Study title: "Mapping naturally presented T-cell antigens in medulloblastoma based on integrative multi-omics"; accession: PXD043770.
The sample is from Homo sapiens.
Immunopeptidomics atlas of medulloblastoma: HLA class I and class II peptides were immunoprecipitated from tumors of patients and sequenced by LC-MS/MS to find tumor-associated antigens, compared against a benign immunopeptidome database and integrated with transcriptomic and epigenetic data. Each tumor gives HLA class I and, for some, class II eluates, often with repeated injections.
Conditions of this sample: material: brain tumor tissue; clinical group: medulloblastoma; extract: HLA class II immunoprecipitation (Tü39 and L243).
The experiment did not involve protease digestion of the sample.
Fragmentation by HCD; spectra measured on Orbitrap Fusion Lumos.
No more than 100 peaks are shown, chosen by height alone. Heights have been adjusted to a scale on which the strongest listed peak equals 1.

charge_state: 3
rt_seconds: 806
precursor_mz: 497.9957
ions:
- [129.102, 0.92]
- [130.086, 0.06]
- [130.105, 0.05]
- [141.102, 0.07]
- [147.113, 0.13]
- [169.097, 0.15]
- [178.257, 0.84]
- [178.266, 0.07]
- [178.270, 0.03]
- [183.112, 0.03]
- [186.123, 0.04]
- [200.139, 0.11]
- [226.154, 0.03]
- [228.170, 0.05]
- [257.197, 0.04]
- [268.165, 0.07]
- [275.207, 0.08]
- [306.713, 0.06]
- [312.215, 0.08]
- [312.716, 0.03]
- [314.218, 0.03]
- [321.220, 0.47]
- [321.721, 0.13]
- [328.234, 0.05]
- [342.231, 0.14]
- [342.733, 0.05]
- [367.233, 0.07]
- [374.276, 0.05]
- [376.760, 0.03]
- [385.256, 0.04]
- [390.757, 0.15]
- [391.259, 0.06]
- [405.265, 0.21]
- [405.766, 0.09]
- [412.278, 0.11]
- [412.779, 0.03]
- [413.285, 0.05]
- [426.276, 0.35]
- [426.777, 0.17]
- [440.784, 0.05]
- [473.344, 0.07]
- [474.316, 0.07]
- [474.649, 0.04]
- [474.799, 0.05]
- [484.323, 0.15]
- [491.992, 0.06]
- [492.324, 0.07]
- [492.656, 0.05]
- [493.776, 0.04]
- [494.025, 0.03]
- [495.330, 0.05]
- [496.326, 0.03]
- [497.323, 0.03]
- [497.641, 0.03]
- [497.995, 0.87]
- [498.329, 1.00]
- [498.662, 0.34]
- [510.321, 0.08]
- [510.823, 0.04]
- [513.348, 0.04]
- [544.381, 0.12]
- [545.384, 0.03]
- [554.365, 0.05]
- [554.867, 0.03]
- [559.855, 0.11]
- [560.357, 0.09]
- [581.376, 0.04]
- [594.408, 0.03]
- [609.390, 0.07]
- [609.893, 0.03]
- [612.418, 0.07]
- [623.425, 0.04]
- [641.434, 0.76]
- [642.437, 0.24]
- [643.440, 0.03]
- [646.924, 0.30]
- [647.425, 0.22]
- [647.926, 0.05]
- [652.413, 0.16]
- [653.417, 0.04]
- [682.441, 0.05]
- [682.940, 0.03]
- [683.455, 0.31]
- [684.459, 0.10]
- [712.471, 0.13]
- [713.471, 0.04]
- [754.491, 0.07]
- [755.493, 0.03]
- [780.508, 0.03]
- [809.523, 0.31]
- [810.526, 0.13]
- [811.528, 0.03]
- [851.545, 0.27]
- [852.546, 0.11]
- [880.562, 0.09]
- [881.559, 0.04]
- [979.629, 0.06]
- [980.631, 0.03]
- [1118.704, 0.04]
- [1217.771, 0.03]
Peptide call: AKGKKVAPAPAVVKK
Conf.: 99%
Modified residues: none
Chemical formula: C69H126N20O16
Theoretical neutral mass: 1490.9661 Da
Precursor error: -0.5 ppm
Share of listed intensity explained: 84%
Order not fixed by the main ion series: G3-K4
Marked peaks:
* 129.102 = y1-H2O
* 130.086 = y1-NH3
* 130.105 = y1-H2O 13C
* 141.102 = internal AP-CO
* 147.113 = y1
* 169.097 = internal AP
* 183.112 = b2-NH3
* 186.123 = internal KG
* 200.139 = b2
* 228.170 = internal KV
* 257.197 = y2-H2O
* 268.165 = internal VAP
* 275.207 = y2
* 306.713 = b6^2
* 314.218 = internal KGK
* 321.220 = y6^2
* 321.721 = y6^2 13C
* 342.231 = b7^2
* 342.733 = b7^2 13C
* 367.233 = internal PAVV
* 374.276 = y3
* 385.256 = b4
* 390.757 = b8^2
* 391.259 = b8^2 13C
* 405.265 = y8^2
* 405.766 = y8^2 13C
* 413.285 = internal GKKV
* 426.276 = b9^2
* 426.777 = b9^2 13C
* 440.784 = y9^2
* 473.344 = y4
* 474.316 = y14^3
* 474.649 = y14^3 13C
* 474.799 = b10^2
* 491.992 = p-H2O^3
* 492.324 = p-NH3^3
* 492.656 = p-NH3^3 13C
* 495.330 = internal PAVVK
* 496.326 = b5-NH3
* 497.995 = p^3
* 498.329 = p^3 13C
* 498.662 = p^3 13C2
* 510.321 = b11^2
* 510.823 = b11^2 13C
* 513.348 = b5
* 544.381 = y5
* 545.384 = y5 13C
* 554.365 = y11^2
* 554.867 = y11^2 13C
* 559.855 = b12^2
* 560.357 = b12^2 13C
* 594.408 = b6-H2O
* 609.390 = b13^2
* 609.893 = b13^2 13C
* 612.418 = b6
* 641.434 = y6
* 642.437 = y6 13C
* 643.440 = y6 13C2
* 646.924 = y13^2
* 647.425 = y13^2 13C
* 647.926 = y13^2 13C2
* 683.455 = b7
* 684.459 = b7 13C
* 712.471 = y7
* 713.471 = y7 13C
* 780.508 = b8
* 809.523 = y8
* 810.526 = y8 13C
* 811.528 = y8 13C2
* 851.545 = b9
* 852.546 = b9 13C
* 880.562 = y9
* 881.559 = y9 13C
* 979.629 = y10
* 980.631 = y10 13C
* 1118.704 = b12
* 1217.771 = b13